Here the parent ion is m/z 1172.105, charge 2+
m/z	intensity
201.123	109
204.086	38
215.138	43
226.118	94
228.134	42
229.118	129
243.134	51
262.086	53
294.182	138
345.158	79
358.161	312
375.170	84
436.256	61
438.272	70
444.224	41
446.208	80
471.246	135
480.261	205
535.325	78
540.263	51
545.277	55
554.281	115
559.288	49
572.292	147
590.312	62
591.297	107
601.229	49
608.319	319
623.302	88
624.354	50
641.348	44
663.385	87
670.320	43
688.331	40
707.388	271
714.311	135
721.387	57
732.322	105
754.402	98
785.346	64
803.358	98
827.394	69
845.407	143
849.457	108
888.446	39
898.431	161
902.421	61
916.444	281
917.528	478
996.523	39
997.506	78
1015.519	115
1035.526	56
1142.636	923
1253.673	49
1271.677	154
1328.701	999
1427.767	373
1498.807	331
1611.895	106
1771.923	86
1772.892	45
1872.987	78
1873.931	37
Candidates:
1. DLELTC[Carbamidomethyl]LAVGEPQPIVQWFK 99%
Modifications: carbamidomethylation on C6 | Molecular formula: C108H167N25O31S | Calculated mass: 2342.1981 Da | Bonds covered: 15 of 19 | Neutral mass: 2342.195 Da | Order not shown by the fragments: D1-L2, P12-Q13, P14-I15, F19-K20
Peak annotations: y2 at 294.182, y3 at 480.261, y4 at 608.319, y5 at 707.388, y7 at 917.528, y9 at 1142.636, y10 at 1271.677, y11 at 1328.701, y12 at 1427.767, y13 at 1498.807, y14 at 1611.895, y15 at 1771.923, b2 at 229.118, b3 at 358.161, b4 at 471.246, b5 at 572.292, b6 at 732.322, b7 at 845.407, b8 at 916.444, b9 at 1015.519, y4-H2O at 590.312, y4-NH3 at 591.297, y10-H2O at 1253.673, b5-H2O at 554.281, b6-H2O at 714.311, b7-H2O at 827.394, b8-H2O at 898.431, b9-H2O at 997.506, a2 at 201.123, a8 at 888.446, int LT at 215.138, int PQ at 226.118, int VQ at 228.134, int LE at 243.134, int TC[Carbamidomethyl] at 262.086, int C[Carbamidomethyl]LA at 345.158, int LTC[Carbamidomethyl] at 375.170, int PQPI at 436.256, int QPIV at 438.272, int TC[Carbamidomethyl]LA at 446.208, int PQPIV at 535.325, int PIVQW at 624.354, int PQPIVQ at 663.385

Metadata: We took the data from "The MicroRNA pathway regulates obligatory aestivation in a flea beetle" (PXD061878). The sample derives from Psylliodes chrysocephalus. Conditions of this sample: material: whole body, adult females (pool of 4). Digestion: trypsin. Instrument and fragmentation method: Q Exactive, HCD.